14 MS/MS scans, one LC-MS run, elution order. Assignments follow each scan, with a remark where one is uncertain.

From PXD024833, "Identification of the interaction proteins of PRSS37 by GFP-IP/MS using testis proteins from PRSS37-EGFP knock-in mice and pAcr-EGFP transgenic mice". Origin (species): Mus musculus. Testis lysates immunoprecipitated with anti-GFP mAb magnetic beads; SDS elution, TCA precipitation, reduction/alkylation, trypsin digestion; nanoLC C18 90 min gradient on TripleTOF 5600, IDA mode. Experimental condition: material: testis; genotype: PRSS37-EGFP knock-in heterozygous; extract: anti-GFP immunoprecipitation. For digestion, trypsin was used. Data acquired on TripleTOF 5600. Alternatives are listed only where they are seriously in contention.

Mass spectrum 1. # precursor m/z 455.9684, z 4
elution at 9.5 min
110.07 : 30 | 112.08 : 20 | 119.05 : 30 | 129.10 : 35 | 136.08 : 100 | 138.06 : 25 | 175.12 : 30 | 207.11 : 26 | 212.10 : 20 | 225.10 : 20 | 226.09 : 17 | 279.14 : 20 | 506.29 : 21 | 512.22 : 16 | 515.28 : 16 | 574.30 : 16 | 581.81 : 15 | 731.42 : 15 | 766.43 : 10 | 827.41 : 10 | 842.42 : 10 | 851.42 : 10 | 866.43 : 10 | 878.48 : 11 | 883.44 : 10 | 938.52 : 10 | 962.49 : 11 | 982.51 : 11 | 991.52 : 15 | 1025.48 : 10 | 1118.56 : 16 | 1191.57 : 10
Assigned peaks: none made
What it could be: no confident match

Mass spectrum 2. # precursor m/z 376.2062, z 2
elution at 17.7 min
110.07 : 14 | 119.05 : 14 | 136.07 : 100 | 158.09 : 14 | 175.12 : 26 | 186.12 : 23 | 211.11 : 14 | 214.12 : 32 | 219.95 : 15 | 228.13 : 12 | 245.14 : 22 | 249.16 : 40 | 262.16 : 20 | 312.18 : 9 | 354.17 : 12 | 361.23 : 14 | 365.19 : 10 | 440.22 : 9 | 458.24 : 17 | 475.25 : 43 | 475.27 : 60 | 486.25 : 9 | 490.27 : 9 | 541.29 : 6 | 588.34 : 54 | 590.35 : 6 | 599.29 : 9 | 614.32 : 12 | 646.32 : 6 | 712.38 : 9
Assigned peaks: none made
What it could be: no peptide assigned

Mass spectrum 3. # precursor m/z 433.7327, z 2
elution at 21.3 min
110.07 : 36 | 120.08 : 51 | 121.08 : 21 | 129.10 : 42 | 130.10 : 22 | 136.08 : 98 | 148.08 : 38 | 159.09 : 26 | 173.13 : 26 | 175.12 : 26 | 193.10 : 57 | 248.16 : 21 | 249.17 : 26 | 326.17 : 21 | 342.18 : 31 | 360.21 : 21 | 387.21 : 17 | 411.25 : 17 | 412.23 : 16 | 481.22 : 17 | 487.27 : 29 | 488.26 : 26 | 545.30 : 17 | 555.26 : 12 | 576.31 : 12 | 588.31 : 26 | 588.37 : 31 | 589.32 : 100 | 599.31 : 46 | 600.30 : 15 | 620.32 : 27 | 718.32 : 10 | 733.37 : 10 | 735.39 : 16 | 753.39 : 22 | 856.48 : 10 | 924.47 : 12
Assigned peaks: none made
What it could be: no peptide assigned

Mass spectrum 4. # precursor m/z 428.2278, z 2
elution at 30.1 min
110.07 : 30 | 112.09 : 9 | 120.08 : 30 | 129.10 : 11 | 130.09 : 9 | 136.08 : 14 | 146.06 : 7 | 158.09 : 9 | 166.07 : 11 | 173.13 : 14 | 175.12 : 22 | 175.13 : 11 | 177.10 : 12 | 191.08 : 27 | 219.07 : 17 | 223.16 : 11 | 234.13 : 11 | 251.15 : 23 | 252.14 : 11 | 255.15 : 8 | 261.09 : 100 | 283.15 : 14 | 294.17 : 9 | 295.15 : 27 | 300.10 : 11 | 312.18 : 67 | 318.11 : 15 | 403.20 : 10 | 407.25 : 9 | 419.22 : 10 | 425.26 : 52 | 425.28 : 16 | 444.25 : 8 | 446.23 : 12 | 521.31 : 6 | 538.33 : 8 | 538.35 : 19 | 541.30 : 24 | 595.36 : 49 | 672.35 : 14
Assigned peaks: none made
What it could be: unassigned

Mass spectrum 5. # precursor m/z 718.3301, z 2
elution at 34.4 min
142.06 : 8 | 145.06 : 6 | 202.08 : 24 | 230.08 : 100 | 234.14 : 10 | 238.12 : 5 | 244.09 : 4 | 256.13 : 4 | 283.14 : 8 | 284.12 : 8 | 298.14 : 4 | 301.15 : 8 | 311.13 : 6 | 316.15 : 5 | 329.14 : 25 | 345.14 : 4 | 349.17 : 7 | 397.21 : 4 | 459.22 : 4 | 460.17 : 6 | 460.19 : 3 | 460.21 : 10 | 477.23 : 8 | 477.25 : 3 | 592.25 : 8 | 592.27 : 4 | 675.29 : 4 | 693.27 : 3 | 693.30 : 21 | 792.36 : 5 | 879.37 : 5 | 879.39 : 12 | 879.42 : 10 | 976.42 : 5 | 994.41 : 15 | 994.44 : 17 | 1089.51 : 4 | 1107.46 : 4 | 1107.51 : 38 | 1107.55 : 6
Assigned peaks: none made
What it could be: not identified

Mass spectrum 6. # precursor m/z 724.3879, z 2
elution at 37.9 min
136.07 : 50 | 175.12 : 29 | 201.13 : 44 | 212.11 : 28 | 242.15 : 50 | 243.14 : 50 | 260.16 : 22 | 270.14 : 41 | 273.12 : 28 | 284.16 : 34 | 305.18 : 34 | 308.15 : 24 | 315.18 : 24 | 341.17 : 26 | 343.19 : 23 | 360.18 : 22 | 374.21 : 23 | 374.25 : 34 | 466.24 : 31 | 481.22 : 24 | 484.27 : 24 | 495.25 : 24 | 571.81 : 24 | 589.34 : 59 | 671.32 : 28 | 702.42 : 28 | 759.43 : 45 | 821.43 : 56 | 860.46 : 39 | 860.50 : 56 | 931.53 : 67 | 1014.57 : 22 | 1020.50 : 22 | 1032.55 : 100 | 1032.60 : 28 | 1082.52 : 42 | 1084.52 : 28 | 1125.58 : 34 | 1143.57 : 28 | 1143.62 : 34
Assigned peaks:
mz,ion
931.53,y(10)
589.34,y(6)
860.50,y(9)
759.43,y(8)
270.14,b(3)-H2O
374.25,y(4)
1143.62,y(12)-NH3
273.12,int(SQG)
702.42,y(7)
571.81,y(12)-H2O^2+
343.19,y(7)-NH3^2+
260.16,a(3)
1014.57,y(11)-H2O
What it could be:
1. SSLQTATGLSQGGKL (90%)

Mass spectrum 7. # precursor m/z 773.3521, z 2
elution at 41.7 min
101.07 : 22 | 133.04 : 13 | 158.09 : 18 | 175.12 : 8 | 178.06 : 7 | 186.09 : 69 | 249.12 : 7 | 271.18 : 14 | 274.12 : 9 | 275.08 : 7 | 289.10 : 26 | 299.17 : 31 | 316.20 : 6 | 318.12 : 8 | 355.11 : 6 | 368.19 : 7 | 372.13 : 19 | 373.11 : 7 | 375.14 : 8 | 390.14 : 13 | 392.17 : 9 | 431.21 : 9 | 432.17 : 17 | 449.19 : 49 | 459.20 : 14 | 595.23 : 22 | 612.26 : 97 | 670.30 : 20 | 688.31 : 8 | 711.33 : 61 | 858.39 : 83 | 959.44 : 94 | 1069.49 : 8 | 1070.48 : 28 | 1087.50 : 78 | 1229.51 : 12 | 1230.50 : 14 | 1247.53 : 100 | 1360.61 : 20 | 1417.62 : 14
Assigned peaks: none made
What it could be: no reliable match

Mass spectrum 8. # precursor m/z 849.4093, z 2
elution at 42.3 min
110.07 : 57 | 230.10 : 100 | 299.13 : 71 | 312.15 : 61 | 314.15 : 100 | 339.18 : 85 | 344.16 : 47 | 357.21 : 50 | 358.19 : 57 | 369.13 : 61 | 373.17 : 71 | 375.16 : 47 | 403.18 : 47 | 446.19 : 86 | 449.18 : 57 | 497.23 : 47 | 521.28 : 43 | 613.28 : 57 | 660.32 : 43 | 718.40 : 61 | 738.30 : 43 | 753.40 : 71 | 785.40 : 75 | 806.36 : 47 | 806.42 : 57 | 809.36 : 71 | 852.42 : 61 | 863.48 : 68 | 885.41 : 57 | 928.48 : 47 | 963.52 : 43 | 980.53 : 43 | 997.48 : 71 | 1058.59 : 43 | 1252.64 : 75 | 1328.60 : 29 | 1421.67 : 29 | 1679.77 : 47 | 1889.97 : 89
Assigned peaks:
mz,ion
809.36,y(7)
613.28,b(7)
521.28,y(4)
1328.60,y(12)
What it could be:
1. AALNGADIYAGC(+57.02)C(+57.02)TLK (80%)

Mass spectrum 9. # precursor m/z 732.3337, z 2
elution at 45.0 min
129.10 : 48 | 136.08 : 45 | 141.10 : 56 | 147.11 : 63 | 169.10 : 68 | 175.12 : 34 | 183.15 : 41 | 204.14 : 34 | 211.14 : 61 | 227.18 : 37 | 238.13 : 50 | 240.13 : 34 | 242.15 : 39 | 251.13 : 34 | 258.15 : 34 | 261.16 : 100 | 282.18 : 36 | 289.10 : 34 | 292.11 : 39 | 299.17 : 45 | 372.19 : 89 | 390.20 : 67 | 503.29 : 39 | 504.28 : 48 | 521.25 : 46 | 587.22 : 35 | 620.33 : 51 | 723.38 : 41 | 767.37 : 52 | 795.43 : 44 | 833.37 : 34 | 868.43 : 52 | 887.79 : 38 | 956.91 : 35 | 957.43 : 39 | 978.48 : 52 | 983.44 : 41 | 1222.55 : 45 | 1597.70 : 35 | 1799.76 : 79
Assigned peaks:
mz,ion
261.16,y(2)
372.19,y(3)-H2O
390.20,y(3)
147.11,y(1)
129.10,y(1)-H2O
521.25,y(4)
289.10,b(2)
What it could be:
1. C(+57.02)QGQVEIQMENK (80%)

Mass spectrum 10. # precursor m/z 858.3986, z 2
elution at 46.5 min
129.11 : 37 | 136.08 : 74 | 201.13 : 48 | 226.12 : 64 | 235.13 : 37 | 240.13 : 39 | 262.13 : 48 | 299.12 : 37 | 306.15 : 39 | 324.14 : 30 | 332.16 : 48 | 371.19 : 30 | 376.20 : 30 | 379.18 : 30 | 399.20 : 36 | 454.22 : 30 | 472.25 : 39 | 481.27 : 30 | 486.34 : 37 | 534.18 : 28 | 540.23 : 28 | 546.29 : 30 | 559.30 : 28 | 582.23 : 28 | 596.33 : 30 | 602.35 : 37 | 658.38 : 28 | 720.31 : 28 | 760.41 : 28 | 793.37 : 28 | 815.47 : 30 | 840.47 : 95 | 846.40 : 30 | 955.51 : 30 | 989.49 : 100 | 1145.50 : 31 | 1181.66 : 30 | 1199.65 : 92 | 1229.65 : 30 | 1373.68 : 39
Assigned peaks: none made
What it could be: unknown

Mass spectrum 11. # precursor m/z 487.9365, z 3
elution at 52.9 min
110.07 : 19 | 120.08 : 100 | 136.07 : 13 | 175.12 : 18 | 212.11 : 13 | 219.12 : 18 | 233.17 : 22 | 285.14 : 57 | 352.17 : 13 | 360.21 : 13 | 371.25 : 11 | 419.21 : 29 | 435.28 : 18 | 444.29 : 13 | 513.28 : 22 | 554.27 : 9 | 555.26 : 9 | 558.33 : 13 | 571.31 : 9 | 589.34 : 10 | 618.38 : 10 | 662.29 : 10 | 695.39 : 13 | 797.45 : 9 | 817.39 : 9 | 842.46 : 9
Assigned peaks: none made
What it could be: none found

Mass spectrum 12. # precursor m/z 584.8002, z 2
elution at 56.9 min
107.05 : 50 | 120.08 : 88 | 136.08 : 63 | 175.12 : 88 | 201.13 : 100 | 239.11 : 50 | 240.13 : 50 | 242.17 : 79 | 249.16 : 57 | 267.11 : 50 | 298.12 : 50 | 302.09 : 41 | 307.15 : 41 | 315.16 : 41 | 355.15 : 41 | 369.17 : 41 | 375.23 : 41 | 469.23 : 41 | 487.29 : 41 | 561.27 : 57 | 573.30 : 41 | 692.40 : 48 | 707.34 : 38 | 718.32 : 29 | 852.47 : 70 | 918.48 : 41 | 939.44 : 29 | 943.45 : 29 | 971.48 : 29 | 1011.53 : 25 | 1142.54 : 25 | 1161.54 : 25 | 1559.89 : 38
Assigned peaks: none made
What it could be: not identified

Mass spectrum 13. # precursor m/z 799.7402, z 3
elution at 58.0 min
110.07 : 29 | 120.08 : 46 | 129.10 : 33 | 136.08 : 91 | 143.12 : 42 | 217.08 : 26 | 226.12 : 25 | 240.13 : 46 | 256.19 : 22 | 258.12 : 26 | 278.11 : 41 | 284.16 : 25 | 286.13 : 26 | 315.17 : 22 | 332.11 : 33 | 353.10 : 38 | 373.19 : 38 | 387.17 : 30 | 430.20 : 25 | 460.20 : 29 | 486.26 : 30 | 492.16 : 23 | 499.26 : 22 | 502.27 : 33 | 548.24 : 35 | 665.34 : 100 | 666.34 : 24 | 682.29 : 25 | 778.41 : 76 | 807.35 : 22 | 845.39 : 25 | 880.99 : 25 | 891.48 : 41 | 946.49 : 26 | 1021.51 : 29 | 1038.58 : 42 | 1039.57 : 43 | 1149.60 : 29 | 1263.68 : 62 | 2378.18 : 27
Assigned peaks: none made
What it could be: no reliable match

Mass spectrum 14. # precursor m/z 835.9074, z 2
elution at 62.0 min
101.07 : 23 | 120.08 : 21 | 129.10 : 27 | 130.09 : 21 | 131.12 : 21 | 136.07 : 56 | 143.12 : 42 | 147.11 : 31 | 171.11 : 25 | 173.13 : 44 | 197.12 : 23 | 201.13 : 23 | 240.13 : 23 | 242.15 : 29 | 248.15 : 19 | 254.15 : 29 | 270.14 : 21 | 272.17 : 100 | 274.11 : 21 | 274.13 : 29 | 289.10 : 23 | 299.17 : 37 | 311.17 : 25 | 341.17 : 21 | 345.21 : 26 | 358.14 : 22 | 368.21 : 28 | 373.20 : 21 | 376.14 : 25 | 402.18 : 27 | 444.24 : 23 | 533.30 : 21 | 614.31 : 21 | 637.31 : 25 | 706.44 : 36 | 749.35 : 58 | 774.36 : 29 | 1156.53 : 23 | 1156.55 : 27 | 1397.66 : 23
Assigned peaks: none made
What it could be: no confident match